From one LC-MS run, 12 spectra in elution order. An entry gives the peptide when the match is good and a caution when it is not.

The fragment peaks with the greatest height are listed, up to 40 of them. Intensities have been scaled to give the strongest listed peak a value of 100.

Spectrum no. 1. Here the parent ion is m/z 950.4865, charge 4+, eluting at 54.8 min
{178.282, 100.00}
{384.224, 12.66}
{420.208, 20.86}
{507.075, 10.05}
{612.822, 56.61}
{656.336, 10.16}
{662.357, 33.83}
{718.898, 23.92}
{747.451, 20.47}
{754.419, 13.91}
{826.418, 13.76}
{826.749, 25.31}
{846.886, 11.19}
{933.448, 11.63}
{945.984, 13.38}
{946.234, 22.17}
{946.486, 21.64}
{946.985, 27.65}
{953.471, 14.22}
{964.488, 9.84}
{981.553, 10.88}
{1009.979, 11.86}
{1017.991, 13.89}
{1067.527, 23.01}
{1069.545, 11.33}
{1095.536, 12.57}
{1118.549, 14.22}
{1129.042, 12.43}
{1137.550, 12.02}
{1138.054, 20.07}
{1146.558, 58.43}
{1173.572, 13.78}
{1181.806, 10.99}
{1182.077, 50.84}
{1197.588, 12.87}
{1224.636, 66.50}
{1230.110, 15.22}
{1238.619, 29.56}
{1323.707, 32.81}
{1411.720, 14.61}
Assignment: AAQLIHLYAGGEVLAGTVEEDHLTIEANNIHVSADK
Match confidence: 90%
Also possible: none found
Elemental formula: C166H264N46O56
Intensity explained: 71%
Neutral mass: 3797.917 Da
Ion assignments: 384.224: b(4), 420.208: y(4), 612.822: b(12)^2+, 656.336: y(6), 662.357: b(13)^2+, 718.898: b(14)^2+, 747.451: b(7), 754.419: b(15)^2+, 945.984: precursor-H2O^4+, 946.234: precursor-NH3^4+, 946.486: precursor-NH3^4+ isotope, 953.471: y(17)^2+, 981.553: b(9), 1017.991: y(18)^2+, 1067.527: y(19)^2+, 1069.545: b(21)^2+, 1137.550: y(21)-H2O^2+, 1138.054: y(21)-H2O^2+ isotope, 1146.558: y(21)^2+, 1173.572: y(22)-NH3^2+, 1182.077: y(22)^2+, 1197.588: y(11), 1224.636: b(12), 1230.110: y(23)-NH3^2+, 1238.619: y(23)^2+, 1323.707: b(13), 1411.720: y(13)

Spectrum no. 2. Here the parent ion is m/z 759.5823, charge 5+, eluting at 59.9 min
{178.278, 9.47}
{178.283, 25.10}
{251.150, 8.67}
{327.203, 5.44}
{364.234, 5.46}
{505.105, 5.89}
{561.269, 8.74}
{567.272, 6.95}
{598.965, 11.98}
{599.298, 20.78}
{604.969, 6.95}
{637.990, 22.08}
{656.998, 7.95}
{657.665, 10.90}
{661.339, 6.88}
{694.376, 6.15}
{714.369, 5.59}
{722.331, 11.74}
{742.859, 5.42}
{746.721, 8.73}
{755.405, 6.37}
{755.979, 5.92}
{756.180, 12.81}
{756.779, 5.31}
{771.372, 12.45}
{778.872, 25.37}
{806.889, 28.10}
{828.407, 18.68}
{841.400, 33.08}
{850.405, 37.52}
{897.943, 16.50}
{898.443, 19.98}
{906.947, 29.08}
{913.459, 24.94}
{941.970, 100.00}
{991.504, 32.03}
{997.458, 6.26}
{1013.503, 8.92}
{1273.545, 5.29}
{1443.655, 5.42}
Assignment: LHLASLEEGHPDNAGASLVGGLVIGLHEDDETQMIR
Match confidence: 90%
Also possible: none found
Elemental formula: C162H261N47O56S
Intensity explained: 81%
Neutral mass: 3792.875 Da
Ion assignments: 251.150: b(2), 327.203: internal LVGG, 364.234: b(3), 567.272: b(17)^3+, 604.969: b(18)^3+, 637.990: b(19)^3+, 656.998: b(20)^3+, 661.339: y(18)^3+, 722.331: y(12)^2+, 742.859: b(14)^2+, 746.721: b(23)^3+, 755.979: precursor-H2O^5+, 756.180: precursor-NH3^5+, 771.372: b(15)^2+, 778.872: y(13)^2+, 806.889: b(16)^2+, 828.407: y(14)^2+, 841.400: b(17)-H2O^2+, 850.405: b(17)^2+, 897.943: b(18)-H2O^2+, 898.443: b(18)-NH3^2+, 906.947: b(18)^2+, 913.459: y(16)^2+, 941.970: y(17)^2+, 991.504: y(18)^2+, 1013.503: b(21)^2+, 1273.545: y(10), 1443.655: y(12)

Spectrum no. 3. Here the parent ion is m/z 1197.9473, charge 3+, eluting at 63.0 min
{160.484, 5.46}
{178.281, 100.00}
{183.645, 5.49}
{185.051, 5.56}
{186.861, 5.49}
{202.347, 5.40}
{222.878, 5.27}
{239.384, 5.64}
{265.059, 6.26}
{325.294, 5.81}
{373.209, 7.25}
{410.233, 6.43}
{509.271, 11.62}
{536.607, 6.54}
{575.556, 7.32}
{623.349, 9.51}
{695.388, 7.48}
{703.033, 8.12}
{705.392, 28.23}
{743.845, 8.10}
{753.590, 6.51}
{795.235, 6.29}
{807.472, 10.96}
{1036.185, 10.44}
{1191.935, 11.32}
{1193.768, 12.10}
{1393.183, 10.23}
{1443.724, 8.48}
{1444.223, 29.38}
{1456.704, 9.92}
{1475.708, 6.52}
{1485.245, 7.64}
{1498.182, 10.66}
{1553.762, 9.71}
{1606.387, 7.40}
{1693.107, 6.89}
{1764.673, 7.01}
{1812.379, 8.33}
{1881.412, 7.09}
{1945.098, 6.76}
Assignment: TTVALHAIAEVQEKGGQAAFIDAEHALDPVYAQK
Match confidence: 55%
Also possible: none found
Neutral mass: 3590.820 Da
Ion assignments: 373.209: b(4), 509.271: y(4), 623.349: b(6), 705.392: y(6), 807.472: b(8), 1191.935: precursor-H2O^3+, 1393.183: y(26)^2+, 1444.223: b(28)^2+, 1456.704: y(13), 1485.245: y(28)^2+, 1553.762: y(29)^2+

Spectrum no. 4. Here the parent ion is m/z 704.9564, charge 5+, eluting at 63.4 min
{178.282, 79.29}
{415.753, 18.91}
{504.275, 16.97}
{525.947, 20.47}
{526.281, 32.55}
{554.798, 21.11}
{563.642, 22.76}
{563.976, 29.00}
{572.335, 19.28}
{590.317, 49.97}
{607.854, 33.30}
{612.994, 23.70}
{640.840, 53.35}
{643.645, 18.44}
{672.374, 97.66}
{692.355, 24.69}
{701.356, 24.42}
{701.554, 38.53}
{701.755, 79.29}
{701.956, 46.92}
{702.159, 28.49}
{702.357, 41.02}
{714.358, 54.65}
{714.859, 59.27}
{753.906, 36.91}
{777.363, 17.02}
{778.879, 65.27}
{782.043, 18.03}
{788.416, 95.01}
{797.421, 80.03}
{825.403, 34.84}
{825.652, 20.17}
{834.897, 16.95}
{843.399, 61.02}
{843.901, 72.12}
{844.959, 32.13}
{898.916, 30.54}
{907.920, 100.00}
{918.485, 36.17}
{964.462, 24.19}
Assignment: RNIPVHILAEAEYSIEEEM[Oxidation]TATPADFFVRR
Match confidence: 90%
Also possible: none found
Elemental formula: C156H242N42O49S
Intensity explained: 76%
Neutral mass: 3519.746 Da
Ion assignments: 415.753: b(7)^2+, 504.275: y(8)^2+, 554.798: y(9)^2+, 572.335: b(10)^2+, 590.317: y(10)^2+, 607.854: b(11)^2+, 640.840: y(11)^2+, 672.374: b(12)^2+, 701.356: precursor-H2O^5+, 701.554: precursor-NH3^5+, 701.755: precursor-NH3^5+ isotope, 701.956: precursor-NH3^5+ 2nd isotope, 702.159: precursor-NH3^5+ 3rd isotope, 714.358: y(12)^2+, 714.859: y(12)^2+ isotope, 753.906: b(13)^2+, 778.879: y(13)^2+, 788.416: b(14)-H2O^2+, 797.421: b(14)^2+, 843.399: y(14)^2+, 843.901: y(14)^2+ isotope, 844.959: b(15)-H2O^2+, 898.916: y(15)-H2O^2+, 907.920: y(15)^2+, 918.485: b(16)^2+, 964.462: y(16)^2+

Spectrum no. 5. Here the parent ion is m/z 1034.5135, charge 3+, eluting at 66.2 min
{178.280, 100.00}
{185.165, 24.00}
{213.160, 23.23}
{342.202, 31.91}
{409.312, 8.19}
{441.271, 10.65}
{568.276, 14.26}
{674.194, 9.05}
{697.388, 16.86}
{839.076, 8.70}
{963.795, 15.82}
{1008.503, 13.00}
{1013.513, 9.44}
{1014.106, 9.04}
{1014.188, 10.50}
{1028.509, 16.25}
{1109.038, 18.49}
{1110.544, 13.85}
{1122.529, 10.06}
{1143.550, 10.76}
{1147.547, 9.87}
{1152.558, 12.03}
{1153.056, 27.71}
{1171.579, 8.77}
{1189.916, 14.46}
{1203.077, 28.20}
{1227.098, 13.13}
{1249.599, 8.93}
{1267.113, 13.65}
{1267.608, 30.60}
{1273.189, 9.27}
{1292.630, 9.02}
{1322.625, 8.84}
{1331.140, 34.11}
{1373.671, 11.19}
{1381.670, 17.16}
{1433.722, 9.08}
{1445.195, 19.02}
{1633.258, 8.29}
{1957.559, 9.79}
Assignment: LVEVQQTSAMLTTFNEVDM[Oxidation]TAVM[Oxidation]NLRK
Match confidence: 55%
Also possible: LVEVQQTSAM[Oxidation]LTTFNEVDM[Oxidation]TAVMNLRK [20%]; LVEVQQTSAM[Oxidation]LTTFNEVDMTAVM[Oxidation]NLRK [10%]
Same sequence; the site is what is uncertain.
Neutral mass: 3100.519 Da
Ion assignments (top candidate): 185.165: a(2), 213.160: b(2), 342.202: b(3), 441.271: b(4), 697.388: b(6), 963.795: y(25)^3+, 1028.509: precursor-H2O^3+, 1109.038: y(19)^2+, 1143.550: y(20)-H2O^2+, 1152.558: y(20)^2+, 1153.056: y(20)^2+ isotope, 1203.077: y(21)^2+, 1267.113: y(22)^2+, 1267.608: y(22)^2+ isotope, 1292.630: y(11)-NH3, 1322.625: y(23)-NH3^2+, 1331.140: y(23)^2+, 1445.195: y(25)^2+

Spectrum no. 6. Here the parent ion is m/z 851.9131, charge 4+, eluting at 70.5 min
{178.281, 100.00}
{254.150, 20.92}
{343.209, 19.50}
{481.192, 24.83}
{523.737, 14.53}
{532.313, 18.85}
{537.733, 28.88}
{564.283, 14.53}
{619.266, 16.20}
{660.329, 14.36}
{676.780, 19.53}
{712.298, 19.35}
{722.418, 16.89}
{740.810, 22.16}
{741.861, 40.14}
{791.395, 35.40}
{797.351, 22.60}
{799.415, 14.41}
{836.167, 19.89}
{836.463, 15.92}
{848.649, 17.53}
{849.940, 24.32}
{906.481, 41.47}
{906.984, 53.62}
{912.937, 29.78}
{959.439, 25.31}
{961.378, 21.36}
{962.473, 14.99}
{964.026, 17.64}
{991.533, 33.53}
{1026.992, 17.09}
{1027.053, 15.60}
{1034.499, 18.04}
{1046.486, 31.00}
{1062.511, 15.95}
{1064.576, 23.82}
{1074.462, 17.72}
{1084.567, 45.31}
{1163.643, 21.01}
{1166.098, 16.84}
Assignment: ESHLAM[Oxidation]EM[Oxidation]LYDAGIITSAEFVEVNPILDHK
Match confidence: 90%
Also possible: none found
Elemental formula: C150H234N36O50S2
Intensity explained: 51%
Neutral mass: 3403.623 Da
Ion assignments: 481.192: b(8)^2+, 537.733: b(9)^2+, 619.266: b(10)^2+, 676.780: b(11)^2+, 712.298: b(12)^2+, 722.418: y(6), 740.810: b(13)^2+, 797.351: b(14)^2+, 799.415: y(14)^2+, 836.463: y(7), 849.940: y(15)^2+, 906.481: y(16)^2+, 906.984: y(16)^2+ isotope, 961.378: b(8), 991.533: y(18)^2+, 1027.053: y(19)^2+, 1064.576: y(9), 1074.462: b(9), 1084.567: y(20)^2+, 1163.643: y(10), 1166.098: y(21)^2+

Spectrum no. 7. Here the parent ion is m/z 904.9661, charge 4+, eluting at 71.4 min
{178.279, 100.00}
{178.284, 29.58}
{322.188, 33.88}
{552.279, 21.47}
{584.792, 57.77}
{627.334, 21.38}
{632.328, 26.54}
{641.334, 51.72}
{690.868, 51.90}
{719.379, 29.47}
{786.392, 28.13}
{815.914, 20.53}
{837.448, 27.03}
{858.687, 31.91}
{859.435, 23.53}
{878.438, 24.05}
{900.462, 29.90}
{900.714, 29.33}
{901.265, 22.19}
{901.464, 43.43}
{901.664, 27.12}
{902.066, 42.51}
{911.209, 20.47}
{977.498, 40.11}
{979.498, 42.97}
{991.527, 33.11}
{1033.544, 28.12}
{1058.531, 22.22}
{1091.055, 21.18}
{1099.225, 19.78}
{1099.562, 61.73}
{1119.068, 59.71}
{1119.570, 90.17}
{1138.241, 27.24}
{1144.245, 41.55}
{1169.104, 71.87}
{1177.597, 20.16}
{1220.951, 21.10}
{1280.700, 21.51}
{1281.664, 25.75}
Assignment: LAHPDREVYSIVGDGSFLMLHSELITAIQYNK
Match confidence: 90%
Also possible: none found
Elemental formula: C163H254N42O49S
Intensity explained: 43%
Neutral mass: 3615.835 Da
Ion assignments: 322.188: b(3), 552.279: y(4), 584.792: b(10)^2+, 632.328: b(11)-H2O^2+, 641.334: b(11)^2+, 690.868: b(12)^2+, 719.379: b(13)^2+, 837.448: y(7), 900.462: y(24)^3+, 900.714: precursor-NH3^4+, 1099.225: y(29)^3+, 1099.562: y(29)^3+ isotope, 1119.068: y(20)^2+, 1119.570: b(30)^3+, 1281.664: b(11)

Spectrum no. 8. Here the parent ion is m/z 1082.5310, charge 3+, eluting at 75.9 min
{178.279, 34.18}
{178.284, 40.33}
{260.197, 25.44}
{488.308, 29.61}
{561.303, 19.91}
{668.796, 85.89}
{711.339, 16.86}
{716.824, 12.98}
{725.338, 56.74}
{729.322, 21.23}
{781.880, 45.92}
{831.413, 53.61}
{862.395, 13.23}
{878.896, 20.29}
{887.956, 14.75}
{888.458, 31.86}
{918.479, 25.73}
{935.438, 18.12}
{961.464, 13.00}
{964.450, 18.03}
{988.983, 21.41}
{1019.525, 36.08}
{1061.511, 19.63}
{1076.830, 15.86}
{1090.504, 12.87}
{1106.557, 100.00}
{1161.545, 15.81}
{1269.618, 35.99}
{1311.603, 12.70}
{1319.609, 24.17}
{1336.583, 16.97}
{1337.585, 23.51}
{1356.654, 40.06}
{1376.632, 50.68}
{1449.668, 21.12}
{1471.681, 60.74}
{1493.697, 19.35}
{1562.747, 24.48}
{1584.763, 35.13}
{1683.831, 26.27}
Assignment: C[+71.0371]LNSVKDDFNEIIVLDSYSTDDTVDIIK
Match confidence: 90%
Also possible: none found
Neutral mass: 3244.571 Da
Ion assignments: 260.197: y(2), 488.308: y(4), 668.796: b(11)^2+, 716.824: b(12)-NH3^2+, 725.338: b(12)^2+, 781.880: b(13)^2+, 887.956: b(15)^2+, 918.479: y(8), 988.983: b(17)^2+, 1019.525: y(9), 1061.511: b(18)-H2O^2+, 1106.557: y(10), 1269.618: y(11), 1336.583: b(11), 1337.585: b(11) isotope, 1356.654: y(12), 1449.668: b(12), 1471.681: y(13), 1493.697: b(26)^2+, 1562.747: b(13), 1584.763: y(14), 1683.831: y(15)

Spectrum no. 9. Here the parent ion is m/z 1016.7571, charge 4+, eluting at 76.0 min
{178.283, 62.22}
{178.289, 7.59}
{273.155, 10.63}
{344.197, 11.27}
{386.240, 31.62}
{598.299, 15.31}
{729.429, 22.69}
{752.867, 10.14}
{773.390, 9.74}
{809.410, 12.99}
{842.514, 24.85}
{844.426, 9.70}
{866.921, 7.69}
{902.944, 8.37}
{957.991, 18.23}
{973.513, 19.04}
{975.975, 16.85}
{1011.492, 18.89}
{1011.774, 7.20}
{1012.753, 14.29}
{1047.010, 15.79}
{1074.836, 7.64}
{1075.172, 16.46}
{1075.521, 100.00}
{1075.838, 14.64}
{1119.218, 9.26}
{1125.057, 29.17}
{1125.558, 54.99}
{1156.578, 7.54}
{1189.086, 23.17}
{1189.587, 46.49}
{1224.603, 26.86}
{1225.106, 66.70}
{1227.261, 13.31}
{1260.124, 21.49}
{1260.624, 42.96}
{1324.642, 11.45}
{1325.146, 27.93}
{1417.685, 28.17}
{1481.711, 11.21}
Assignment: SGKIPFVISC[+71.0371]QGQEAAQVGAAFALDREMDYVLPYYR
Match confidence: 90%
Also possible: none found
Neutral mass: 4062.999 Da
Ion assignments: 273.155: b(3), 344.197: internal PFV, 386.240: b(4), 598.299: y(4), 729.429: b(7), 752.867: y(11)^2+, 773.390: b(14)^2+, 842.514: b(8), 844.426: b(16)^2+, 866.921: y(13)^2+, 957.991: b(18)^2+, 973.513: y(7), 975.975: y(15)^2+, 1011.492: y(16)^2+, 1047.010: y(17)^2+, 1074.836: y(28)^3+, 1075.172: y(28)^3+ isotope, 1075.521: y(18)^2+, 1125.057: y(19)^2+, 1125.558: y(19)^2+ isotope, 1189.086: y(20)^2+, 1189.587: y(20)^2+ isotope, 1224.603: y(21)^2+, 1225.106: y(21)^2+ isotope, 1260.124: y(22)^2+, 1260.624: y(22)^2+ isotope, 1324.642: y(23)^2+, 1325.146: y(23)^2+ isotope

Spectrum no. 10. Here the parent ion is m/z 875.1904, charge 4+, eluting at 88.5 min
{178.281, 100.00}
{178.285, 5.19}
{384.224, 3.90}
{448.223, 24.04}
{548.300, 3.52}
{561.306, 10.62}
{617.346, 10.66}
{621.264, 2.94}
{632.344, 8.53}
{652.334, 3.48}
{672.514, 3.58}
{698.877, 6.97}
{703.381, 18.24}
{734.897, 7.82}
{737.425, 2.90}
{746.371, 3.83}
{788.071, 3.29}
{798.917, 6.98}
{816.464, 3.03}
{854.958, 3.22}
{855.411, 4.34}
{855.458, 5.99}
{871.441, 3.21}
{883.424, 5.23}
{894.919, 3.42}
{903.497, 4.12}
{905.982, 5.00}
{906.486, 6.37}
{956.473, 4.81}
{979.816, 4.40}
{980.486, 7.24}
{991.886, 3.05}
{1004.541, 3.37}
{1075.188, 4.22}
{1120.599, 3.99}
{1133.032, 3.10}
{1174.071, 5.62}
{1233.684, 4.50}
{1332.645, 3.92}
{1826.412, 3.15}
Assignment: KHDVIVLADEIYAELTYDEEFTSIAALPGM[Oxidation]K
Match confidence: 90%
Also possible: none found
Elemental formula: C158H245N35O52S
Intensity explained: 46%
Neutral mass: 3496.732 Da
Ion assignments: 384.224: y(4)-CH4SO, 448.223: y(4), 561.306: y(5), 617.346: b(11)^2+, 632.344: y(6), 698.877: b(12)^2+, 703.381: y(7), 798.917: b(14)^2+, 816.464: y(8), 855.458: b(15)^2+, 894.919: y(16)^2+, 903.497: y(9), 905.982: b(16)^2+, 906.486: b(16)^2+ isotope, 979.816: b(26)^3+, 1004.541: y(10), 1120.599: b(10), 1133.032: y(20)^2+, 1174.071: b(20)^2+, 1233.684: b(11), 1332.645: b(23)-H2O^2+

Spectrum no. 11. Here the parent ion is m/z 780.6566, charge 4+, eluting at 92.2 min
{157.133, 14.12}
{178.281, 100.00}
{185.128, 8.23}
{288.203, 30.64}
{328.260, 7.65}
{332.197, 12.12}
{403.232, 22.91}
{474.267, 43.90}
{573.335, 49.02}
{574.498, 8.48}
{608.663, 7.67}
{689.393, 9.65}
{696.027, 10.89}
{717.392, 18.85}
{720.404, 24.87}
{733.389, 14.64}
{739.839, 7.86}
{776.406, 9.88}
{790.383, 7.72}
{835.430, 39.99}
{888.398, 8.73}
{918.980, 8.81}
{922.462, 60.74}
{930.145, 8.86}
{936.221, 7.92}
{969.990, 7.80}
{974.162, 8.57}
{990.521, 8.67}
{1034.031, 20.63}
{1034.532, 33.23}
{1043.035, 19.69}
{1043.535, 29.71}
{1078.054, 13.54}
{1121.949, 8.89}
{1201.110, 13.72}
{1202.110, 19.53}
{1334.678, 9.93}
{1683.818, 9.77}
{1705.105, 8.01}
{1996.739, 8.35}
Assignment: AIFASNIPIISAVGHETDFTISDFVADIR
Match confidence: 90%
Also possible: none found
Elemental formula: C142H219N35O44
Intensity explained: 64%
Neutral mass: 3118.597 Da
Ion assignments: 157.133: a(2), 185.128: b(2), 288.203: y(2), 332.197: b(3), 403.232: b(4), 474.267: y(4), 573.335: y(5), 689.393: a(7), 717.392: b(7), 720.404: y(6), 776.406: precursor-NH3^4+, 835.430: y(7), 918.980: b(18)^2+, 922.462: y(8), 930.145: y(26)^3+, 1034.031: b(20)-H2O^2+, 1034.532: b(20)-H2O^2+ isotope, 1043.035: b(20)^2+, 1043.535: b(20)^2+ isotope, 1202.110: y(22)^2+

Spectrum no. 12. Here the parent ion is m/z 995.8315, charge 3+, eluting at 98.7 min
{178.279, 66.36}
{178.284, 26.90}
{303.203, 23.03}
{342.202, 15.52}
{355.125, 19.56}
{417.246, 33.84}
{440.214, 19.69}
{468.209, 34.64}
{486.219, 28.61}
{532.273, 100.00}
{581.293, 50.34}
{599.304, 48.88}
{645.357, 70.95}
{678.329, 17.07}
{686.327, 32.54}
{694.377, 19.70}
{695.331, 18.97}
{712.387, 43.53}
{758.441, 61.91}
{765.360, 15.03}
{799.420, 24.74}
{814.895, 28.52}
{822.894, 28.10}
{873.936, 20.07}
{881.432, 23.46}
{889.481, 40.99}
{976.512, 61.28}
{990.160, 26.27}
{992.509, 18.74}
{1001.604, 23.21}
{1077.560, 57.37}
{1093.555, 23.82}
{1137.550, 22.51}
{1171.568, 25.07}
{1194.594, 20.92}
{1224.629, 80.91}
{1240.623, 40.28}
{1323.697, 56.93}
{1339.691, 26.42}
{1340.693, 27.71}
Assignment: EQDLLLSC[+71.0371]GETISSVVFTSM[+15.9949]LLDNGVK
Match confidence: 90%
Also possible: none found
Neutral mass: 2984.473 Da
Ion assignments: 303.203: y(3), 342.202: internal DLL, 355.125: b(3)-H2O, 417.246: y(4), 468.209: b(4)-H2O, 486.219: b(4), 532.273: y(5), 581.293: b(5)-H2O, 599.304: b(5), 645.357: y(6), 694.377: b(6)-H2O, 712.387: b(6), 758.441: y(7), 799.420: b(7), 990.160: precursor-NH3^3+, 992.509: y(9), 1093.555: y(10), 1137.550: y(21)^2+, 1240.623: y(11), 1339.691: y(12), 1340.693: y(12) isotope

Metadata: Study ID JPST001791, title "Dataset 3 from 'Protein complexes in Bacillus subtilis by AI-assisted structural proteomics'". The sample under study is from Bacillus subtilis subsp. subtilis str. 168. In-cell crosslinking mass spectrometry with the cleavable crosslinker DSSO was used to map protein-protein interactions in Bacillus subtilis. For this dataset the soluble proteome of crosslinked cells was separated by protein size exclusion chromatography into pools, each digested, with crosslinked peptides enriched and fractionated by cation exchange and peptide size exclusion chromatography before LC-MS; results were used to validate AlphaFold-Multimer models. Cells crosslinked in suspension with DSSO, lysed; soluble proteome fractionated by protein SEC into pools; tryptic digestion; crosslinked peptides enriched by SCX and separated by peptide SEC; Orbitrap Fusion Lumos or Q Exactive HF LC-MS/MS. The protease used was trypsin. The data come from Orbitrap Fusion Lumos.